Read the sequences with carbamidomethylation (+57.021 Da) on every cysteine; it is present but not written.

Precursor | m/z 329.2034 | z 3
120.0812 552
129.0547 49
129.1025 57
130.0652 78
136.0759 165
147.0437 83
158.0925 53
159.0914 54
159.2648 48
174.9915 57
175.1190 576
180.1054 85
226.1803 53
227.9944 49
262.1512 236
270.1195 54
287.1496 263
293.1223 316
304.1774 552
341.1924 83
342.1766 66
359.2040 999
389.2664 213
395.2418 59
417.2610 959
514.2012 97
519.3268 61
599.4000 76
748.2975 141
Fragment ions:
  175.1190 y1 +R
  262.1512 y2 +S
  359.2040 y3 +P
  180.1054 y3++
  304.1774 b2 +FR
  417.2610 b3 +I
  158.0925 y1-NH3
  341.1924 y3-H2O
  342.1766 y3-NH3
  287.1496 b2-NH3
  389.2664 a3
  120.0812 immonium F
Best match: FRIPLPSR (very high)
Modifications: none
Theoretical neutral mass: 984.5869 Da
Precursor error: +1.5 ppm
Bonds covered: 5 of 7
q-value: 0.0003
Precursor neutral mass: 984.588 Da
Order not fixed by the main ion series: F1-R2, P4-L5

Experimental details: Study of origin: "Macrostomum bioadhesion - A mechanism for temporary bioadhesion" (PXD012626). The sample originates from Macrostomum lignano. Conditions of this sample: strain: DV1; material: tail tissue; extract: deglycosylated. The peptides result from digestion with trypsin. Recorded with HCD fragmentation (instrument: Q Exactive).